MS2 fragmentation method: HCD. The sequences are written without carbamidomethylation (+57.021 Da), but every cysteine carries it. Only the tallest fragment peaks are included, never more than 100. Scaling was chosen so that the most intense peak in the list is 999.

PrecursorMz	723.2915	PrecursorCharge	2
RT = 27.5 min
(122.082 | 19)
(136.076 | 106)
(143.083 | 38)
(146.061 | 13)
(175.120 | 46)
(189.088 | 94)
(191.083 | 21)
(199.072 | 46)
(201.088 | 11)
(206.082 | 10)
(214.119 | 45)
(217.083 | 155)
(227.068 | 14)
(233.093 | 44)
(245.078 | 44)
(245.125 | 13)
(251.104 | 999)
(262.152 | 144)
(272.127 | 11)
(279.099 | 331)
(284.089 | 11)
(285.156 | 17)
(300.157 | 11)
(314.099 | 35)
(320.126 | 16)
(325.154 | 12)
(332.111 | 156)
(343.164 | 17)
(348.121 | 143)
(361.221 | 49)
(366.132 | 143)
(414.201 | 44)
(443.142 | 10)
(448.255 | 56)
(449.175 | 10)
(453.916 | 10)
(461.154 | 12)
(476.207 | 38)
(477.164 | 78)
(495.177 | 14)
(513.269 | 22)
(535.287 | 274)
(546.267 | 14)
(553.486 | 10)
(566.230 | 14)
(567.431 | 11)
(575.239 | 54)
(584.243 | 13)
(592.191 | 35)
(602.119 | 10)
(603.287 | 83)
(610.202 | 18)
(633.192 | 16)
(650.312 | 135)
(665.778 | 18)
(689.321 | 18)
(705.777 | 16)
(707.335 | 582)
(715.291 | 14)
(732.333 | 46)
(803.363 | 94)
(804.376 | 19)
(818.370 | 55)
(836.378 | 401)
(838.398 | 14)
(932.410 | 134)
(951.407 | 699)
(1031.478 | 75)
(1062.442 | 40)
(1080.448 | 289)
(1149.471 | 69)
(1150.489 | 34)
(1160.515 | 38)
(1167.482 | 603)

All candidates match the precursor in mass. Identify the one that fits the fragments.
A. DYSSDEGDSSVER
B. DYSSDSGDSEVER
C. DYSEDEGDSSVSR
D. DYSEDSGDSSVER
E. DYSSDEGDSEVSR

C fits best. The counts of b and y ions that match are 7 for A, 7 for B, 18 for C, 12 for D and 9 for E.

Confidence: almost certain
Assigned peaks: 136.076: imm(Y), 175.120: y1, 189.088: SE-CO internal, 199.072: SE-H2O internal, 217.083: SE internal, 227.068: ED-H2O internal, 245.078: ED internal, 245.125: y2-NH3, 251.104: a2, 262.152: y2, 279.099: b2, 314.099: SED-H2O internal, 332.111: SED internal, 348.121: b3-H2O, 361.221: y3, 366.132: b3, 448.255: y4, 461.154: SEDE internal, 476.207: y9²⁺, 477.164: b4-H2O, 495.177: b4, 535.287: y5, 575.239: y11-H2O²⁺, 584.243: y11²⁺, 592.191: b5-H2O, 610.202: b5, 650.312: y6, 665.778: y12²⁺, 689.321: y7-H2O, 707.335: y7, 818.370: y8-H2O, 836.378: y8, 951.407: y9, 1062.442: y10-H2O, 1080.448: y10, 1149.471: y11-H2O, 1167.482: y11